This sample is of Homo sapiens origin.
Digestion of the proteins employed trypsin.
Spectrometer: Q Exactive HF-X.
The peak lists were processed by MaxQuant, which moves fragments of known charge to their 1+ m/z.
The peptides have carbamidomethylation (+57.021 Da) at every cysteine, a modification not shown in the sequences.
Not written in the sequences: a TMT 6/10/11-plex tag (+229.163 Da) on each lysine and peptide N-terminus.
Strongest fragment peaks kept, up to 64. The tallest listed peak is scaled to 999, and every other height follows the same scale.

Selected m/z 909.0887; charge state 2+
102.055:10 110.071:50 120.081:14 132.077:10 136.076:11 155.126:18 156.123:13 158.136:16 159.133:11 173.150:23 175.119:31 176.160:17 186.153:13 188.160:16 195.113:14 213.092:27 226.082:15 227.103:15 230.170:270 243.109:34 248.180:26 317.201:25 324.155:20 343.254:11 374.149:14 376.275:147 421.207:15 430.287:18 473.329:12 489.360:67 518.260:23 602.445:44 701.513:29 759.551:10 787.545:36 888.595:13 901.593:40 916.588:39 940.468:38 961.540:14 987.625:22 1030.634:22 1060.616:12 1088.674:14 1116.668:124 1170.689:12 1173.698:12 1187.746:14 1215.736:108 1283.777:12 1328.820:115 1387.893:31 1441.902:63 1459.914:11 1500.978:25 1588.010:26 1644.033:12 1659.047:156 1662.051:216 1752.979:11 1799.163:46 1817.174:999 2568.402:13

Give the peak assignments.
[(376.275, "y1"), (489.360, "y2"), (602.445, "y3"), (701.513, "y4"), (901.593, "y6"), (1030.634, "y7"), (1387.893, "y8"), (1500.978, "y9"), (317.201, "b1"), (430.287, "b2"), (787.545, "b3"), (916.588, "b4"), (987.625, "b5"), (1116.668, "b6"), (1215.736, "b7"), (1328.820, "b8"), (1441.902, "b9"), (759.551, "a3"), (888.595, "a4"), (1088.674, "a6"), (1187.746, "a7"), (1817.174, "p"), (102.055, "E immonium"), (230.170, "cleaved tag")]

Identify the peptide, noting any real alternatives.
SLKEAEVLLK (99%)